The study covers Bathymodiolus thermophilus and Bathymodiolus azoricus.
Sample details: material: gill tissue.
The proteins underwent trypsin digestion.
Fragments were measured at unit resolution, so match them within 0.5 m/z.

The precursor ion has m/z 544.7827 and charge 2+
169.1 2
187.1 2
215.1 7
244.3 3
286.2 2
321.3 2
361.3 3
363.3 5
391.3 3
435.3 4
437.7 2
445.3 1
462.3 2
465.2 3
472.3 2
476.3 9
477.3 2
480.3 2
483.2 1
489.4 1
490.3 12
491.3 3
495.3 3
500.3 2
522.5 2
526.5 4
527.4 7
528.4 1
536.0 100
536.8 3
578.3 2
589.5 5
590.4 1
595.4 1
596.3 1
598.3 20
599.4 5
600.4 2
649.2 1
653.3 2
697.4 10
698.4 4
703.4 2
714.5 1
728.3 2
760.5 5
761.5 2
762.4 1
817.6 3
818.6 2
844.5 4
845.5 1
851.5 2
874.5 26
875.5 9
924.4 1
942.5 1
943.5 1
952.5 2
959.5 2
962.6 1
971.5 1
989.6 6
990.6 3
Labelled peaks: y3 361.3, y4 476.3, y5 589.5, y6 703.4, y7 760.5, y8 817.6, y9 874.5, y10 989.6, y10 2+ 495.3, b2 215.1, b6 500.3, b8 728.3, a3 244.3, a6 472.3, parent-H2O 2+ 536.0, y4 M+1 477.3, y5 M+1 590.4, y7 M+1 761.5, y8 M+1 818.6, y9 M+1 875.5, y10 M+1 990.6
Interpretation: VDGGGNIDTLK
Confidence: near certain, 99%
Mods: none
Theoretical neutral mass: 1087.5510 Da
Intensity explained: 60%
Backbone bonds with an ion: 8 of 10
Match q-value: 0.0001
Measured neutral mass: 1087.551 Da